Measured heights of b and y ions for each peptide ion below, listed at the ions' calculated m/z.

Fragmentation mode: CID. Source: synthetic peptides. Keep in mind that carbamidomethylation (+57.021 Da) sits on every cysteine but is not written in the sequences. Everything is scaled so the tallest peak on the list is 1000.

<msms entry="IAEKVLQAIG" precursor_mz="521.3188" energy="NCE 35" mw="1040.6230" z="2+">
<mzs>185.1284 189.1234 260.1605 314.1711 388.2191 391.7422 427.2607 442.2660 483.8028 501.3031 541.3344 654.4185 728.4665 782.4771 853.5142 857.5091</mzs>
<intensities>30 30 30 10 90 20 340 30 1000 30 30 170 10 120 400 40</intensities>
<label>"b2" "y2" "y3" "b3" "y4" "b7^2+" "b8^2+" "b4" "b9^2+" "y5" "b5" "b6" "y7" "b7" "b8" "y8"</label>
</msms>

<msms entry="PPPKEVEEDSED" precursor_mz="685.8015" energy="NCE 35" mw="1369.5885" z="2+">
<mzs>350.1194 389.2107 420.2605 453.7320 465.1464 511.2455 540.2224 549.3031 554.7615 588.7488 594.1890 619.2828 637.2751 648.3715 777.4141 822.2999 906.4567 951.3425 1021.4836 1108.5157 1176.4902 1273.5431</mzs>
<intensities>96 58 38 96 77 173 115 38 173 212 115 1000 635 346 115 96 192 135 250 212 154 96</intensities>
<label>"y3" "b7^2+" "b4" "b8^2+" "y4" "b9^2+" "y9^2+" "b5" "b10^2+" "y10^2+" "y5" "b11^2+" "y11^2+" "b6" "b7" "y7" "b8" "y8" "b9" "b10" "y10" "y11"</label>
</msms>

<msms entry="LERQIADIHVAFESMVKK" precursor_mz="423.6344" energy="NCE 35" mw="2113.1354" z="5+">
<mzs>147.1128 187.6417 200.1212 241.1353 243.1339 253.1620 264.1505 275.2078 290.1581 296.6780 320.6925 346.8599 356.2110 359.5331 361.1993 374.2762 392.5462 399.2350 413.7245 416.2349 430.2409 434.7335 465.2578 468.5832 470.2665 492.2623 505.3167 508.2719 519.7863 527.2936 529.9570 537.2826 538.7960 580.9628 588.3302 592.3487 623.8488 624.6769 640.3777 644.8577 697.3830 702.3712 711.4148 721.3913 737.8898 761.9042 805.4203 826.4418 868.4597 939.5258</mzs>
<intensities>30 30 10 30 90 40 70 20 10 300 100 50 60 130 20 200 180 50 840 220 530 60 30 1000 220 300 90 50 370 110 110 40 120 20 140 120 130 50 50 60 180 50 10 40 30 80 20 20 20 20</intensities>
<label>"y1" "y3^2+" "b3^2+" "y6^3+" "b2" "y4^2+" "b4^2+" "y2" "y7^3+" "y5^2+" "b5^2+" "y9^3+" "b6^2+" "b9^3+" "y6^2+" "y3" "y10^3+" "b3" "b7^2+" "b11^3+" "y11^3+" "y7^2+" "b12^3+" "y12^3+" "b8^2+" "y13^3+" "y4" "b13^3+" "y9^2+" "b4" "y14^3+" "b14^3+" "b9^2+" "b15^3+" "b10^2+" "y5" "b11^2+" "y16^3+" "b5" "y11^2+" "b12^2+" "y12^2+" "b6" "y6" "y13^2+" "b13^2+" "b14^2+" "b7" "y7" "b8"</label>
</msms>

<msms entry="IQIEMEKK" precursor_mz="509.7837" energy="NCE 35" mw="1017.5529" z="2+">
<mzs>147.1128 242.1499 275.2078 355.2340 389.2124 404.2504 453.2417 484.2766 535.2908 615.3171 664.3334 744.3597 777.4175 872.4546 905.4761</mzs>
<intensities>10 280 150 60 30 20 160 60 80 10 230 150 1000 30 50</intensities>
<label>"y1" "b2" "y2" "b3" "y6^2+" "y3" "y7^2+" "b4" "y4" "b5" "y5" "b6" "y6" "b7" "y7"</label>
</msms>

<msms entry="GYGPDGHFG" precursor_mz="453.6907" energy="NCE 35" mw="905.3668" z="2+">
<mzs>221.0921 223.1077 278.1135 315.1375 342.6404 343.6483 360.1666 416.1747 417.1881 425.1799 490.1932 532.2150 547.2147 629.2678 684.2736 686.2892</mzs>
<intensities>290 20 150 80 20 640 20 50 110 120 40 30 30 220 40 1000</intensities>
<label>"b2" "y2" "b3" "y6^2+" "b7^2+" "y7^2+" "y3" "b8^2+" "y4" "y8^2+" "b5" "y5" "b6" "y6" "b7" "y7"</label>
</msms>

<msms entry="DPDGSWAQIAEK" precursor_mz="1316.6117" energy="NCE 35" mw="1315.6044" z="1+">
<mzs>588.3351 659.3723 729.2839 845.4516 857.3424 970.4265 989.5051 1041.4636 1104.5320 1170.5062 1201.5848</mzs>
<intensities>10 30 20 30 50 90 300 50 160 80 1000</intensities>
<label>"y5" "y6" "b7" "y7" "b8" "b9" "y9" "b10" "y10" "b11" "y11"</label>
</msms>

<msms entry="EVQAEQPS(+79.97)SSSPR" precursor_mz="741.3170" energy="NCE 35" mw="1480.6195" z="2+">
<mzs>272.1717 357.1768 359.2037 428.2140 446.2358 463.1924 557.2566 563.2322 627.2615 685.3151 700.2662 797.3189 925.3775 1036.3983 1054.4200 1123.4303 1125.4572 1210.4624 1253.5157</mzs>
<intensities>80 70 90 50 40 10 210 20 320 280 120 1000 110 90 40 30 150 30 50</intensities>
<label>"y2" "b3" "y3" "b4" "y4" "y8^2+" "b5" "y10^2+" "y11^2+" "b6" "y6" "y7" "y8" "b9" "y9" "b10" "y10" "b11" "y11"</label>
</msms>